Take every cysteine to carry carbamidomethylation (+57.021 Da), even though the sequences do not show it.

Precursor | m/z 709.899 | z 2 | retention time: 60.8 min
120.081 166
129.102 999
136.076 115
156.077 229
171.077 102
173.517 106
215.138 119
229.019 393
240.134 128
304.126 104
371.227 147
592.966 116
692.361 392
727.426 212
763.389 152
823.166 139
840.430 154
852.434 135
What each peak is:
692.361 y6
727.426 b7
763.389 y7
371.227 b3
240.134 b2-18
Proposed sequence: KEITALAPSTM(+15.99)KI
Confidence in the match: fairly high
Mods: oxidation on M11
Formula: C62H111N15O20S
Monoisotopic mass: 1417.7851 Da
Bonds covered: 3 of 12
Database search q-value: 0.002
Measured neutral mass: 1417.783 Da
Order taken from the database: K1-I3, T4-L6, P8-I13

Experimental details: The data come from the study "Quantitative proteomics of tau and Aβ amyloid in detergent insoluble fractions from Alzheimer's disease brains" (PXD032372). The biological source of the sample is Homo sapiens. Conditions of this sample: material: frontal cortex; clinical group: Alzheimer's disease. Digestion protease: Lys-N. How were the spectra acquired? On Orbitrap Eclipse, using HCD.